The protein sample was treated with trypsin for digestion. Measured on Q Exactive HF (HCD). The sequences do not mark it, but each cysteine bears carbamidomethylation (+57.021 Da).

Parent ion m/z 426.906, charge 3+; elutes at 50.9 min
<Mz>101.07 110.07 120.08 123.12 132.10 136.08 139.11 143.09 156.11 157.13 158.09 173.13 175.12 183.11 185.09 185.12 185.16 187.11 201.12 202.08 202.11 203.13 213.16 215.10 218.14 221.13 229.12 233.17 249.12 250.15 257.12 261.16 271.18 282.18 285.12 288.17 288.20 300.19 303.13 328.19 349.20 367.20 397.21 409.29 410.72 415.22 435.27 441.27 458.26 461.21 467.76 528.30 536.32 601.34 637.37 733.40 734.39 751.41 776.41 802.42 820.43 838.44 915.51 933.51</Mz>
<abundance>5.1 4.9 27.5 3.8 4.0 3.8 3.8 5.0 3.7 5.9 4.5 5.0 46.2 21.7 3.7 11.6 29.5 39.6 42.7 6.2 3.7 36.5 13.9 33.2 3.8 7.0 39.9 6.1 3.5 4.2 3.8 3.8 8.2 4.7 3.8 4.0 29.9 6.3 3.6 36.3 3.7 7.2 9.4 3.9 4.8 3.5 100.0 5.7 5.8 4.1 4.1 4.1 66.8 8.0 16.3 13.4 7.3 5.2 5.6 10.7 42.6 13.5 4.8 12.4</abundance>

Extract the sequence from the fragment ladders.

The neutral mass of the precursor (m/z 426.906, 3+) is 1277.696 Da.

y series (read from the C-terminus; start 19.018, water plus a proton):
y1 175.12: +156.10 = R
y2 288.20: +113.08 = L/I
y3 435.27: +147.07 = F
y4 536.32: +101.05 = T
y5 637.37: +101.05 = T
y6 751.41: +114.04 = N
y7 838.44: +87.03 = S
Between the last y ion and the whole peptide (MH+): 440.26 = unidentified residues

b series, read from the N-terminus, starting from a proton (1.007):
b2 229.12: +228.11 = a gap that could be D + L/I, or E + V, or M + P
b3 328.19: +99.07 = V
b4 441.27: +113.08 = L/I
b5 528.30: +87.03 = S

Result: [gap 228.11]VLSNTTFLR, incomplete where a mass is shown. I and L are not distinguished.

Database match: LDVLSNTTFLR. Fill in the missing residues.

Gap 228.11 -> LD (228.111)
Total: 1277.698 Da calculated, 1277.696 Da from the precursor.

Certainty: 0.99
Peak identities:
175.12 y1
288.20 y2
435.27 y3
218.14 y3^2+
536.32 y4
637.37 y5
751.41 y6
838.44 y7
229.12 b2
328.19 b3
441.27 b4
528.30 b5
158.09 y1-17
271.18 y2-17
733.40 y6-18
367.20 y6-18^2+
820.43 y7-18
410.72 y7-18^2+
933.51 y8-18
201.12 a2
300.19 a3
185.16 internal VL-28
187.11 internal DV-28
202.08 internal SN
213.16 internal VL
215.10 internal DV
221.13 internal TF-28
233.17 internal FL-28
249.12 internal TF
261.16 internal FL
285.12 internal SNT-18
303.13 internal SNT
415.22 internal DVLS
120.08 Imm-F